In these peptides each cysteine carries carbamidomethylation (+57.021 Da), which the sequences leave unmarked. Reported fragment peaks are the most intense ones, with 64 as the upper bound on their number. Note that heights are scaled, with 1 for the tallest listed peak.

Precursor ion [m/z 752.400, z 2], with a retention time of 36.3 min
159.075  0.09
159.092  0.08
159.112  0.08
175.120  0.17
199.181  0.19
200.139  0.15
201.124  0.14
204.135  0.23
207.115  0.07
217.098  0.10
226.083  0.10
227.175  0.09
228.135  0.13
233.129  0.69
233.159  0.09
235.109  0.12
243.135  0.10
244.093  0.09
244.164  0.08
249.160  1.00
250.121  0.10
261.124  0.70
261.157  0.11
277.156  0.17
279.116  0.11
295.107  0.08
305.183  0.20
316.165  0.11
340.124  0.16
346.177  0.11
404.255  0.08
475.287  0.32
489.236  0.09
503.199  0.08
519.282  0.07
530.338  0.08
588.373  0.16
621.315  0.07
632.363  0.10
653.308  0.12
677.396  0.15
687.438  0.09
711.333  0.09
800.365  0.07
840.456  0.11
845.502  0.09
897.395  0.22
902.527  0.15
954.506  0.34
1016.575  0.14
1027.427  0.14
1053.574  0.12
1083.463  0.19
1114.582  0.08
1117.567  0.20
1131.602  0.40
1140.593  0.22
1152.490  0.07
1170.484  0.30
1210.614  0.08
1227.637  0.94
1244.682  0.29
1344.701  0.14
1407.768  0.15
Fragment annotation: [(175.120, "y1"), (249.160, "a2"), (277.156, "b2"), (346.177, "b3-H2O"), (530.338, "y4"), (677.396, "y5"), (840.456, "y6"), (954.506, "y7"), (1053.574, "y8"), (1140.593, "y9"), (1210.614, "y10-NH3"), (1227.637, "y10")]
Peptide call: YISSVNYFLLER [firm, 99%]
Calculated monoisotopic mass: 1502.7769 Da
Explained intensity: 30%
Bonds covered: 8 of 11
Precursor neutral mass: 1502.785 Da
Order not shown by the fragments: Y1-I2, L9-E11

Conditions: Enzyme: trypsin. Note that fragmentation was by HCD.